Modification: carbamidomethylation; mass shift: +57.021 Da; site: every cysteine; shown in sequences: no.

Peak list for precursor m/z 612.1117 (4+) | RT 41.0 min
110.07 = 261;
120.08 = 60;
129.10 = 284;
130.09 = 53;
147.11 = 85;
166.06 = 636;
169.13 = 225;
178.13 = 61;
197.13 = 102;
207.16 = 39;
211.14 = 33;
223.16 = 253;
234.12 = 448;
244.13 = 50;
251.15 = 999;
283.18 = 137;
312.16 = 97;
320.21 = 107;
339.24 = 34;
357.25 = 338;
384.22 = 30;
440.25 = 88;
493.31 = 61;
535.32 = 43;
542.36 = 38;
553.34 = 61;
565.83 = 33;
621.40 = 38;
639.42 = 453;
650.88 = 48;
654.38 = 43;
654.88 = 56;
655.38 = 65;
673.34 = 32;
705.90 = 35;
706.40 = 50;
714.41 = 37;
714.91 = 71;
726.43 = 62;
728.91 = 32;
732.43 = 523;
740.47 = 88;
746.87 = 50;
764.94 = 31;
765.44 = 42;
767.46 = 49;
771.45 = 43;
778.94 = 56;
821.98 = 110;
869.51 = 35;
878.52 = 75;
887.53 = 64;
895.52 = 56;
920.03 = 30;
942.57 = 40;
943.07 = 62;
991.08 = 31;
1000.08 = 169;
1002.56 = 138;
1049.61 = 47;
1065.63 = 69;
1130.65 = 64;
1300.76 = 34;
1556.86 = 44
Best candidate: IHPVDKLTIQGLKDFTPGKPLK, very high, 99%
Modified residues: none | Bond coverage: 17 of 21 | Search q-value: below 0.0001 | Protein: Aconitate hydratase, mitochondrial (ACO2, Q99798) | Protein positions: 718-739 | Residues whose order the peaks leave open: I1-H2, G11-L12, G18-K19, P20-L21
Labelled peaks:
110.07	immonium H
120.08	immonium F
129.10	y1-H2O
130.09	y1-NH3
147.11	y1
169.13	internal-PV-CO
197.13	internal-PV
211.14	internal-PL
223.16	a2
244.13	internal-DK
251.15	b2
283.18	internal-PGK
312.16	internal-PVD
320.21	y6++
339.24	y3-H2O
357.25	y3
384.22	internal-TPGK
440.25	internal-PVDK
493.31	internal-PGKPL
542.36	y5
553.34	internal-PVDKL
565.83	y10++
639.42	y6
650.88	y12++
654.38	internal-PVDKLT
705.90	y13-H2O++
706.40	y13-NH3++
714.91	y13++
732.43	y20+++
740.47	y7
771.45	y14++
821.98	y15++
878.52	y16++
887.53	y8
942.57	y17++
943.07	y17++ isotope
991.08	y18-H2O++
1000.08	y18++
1002.56	y9
1049.61	y19++
1130.65	y10
1300.76	y12

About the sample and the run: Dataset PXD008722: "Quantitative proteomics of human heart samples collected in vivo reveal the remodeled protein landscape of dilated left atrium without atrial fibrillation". Sample source (organism): Homo sapiens. Sample conditions: material: right atrium biopsy; clinical group: mitral valve regurgitation; fraction: 6. enzyme=trypsin. Instrument: Q Exactive, HCD.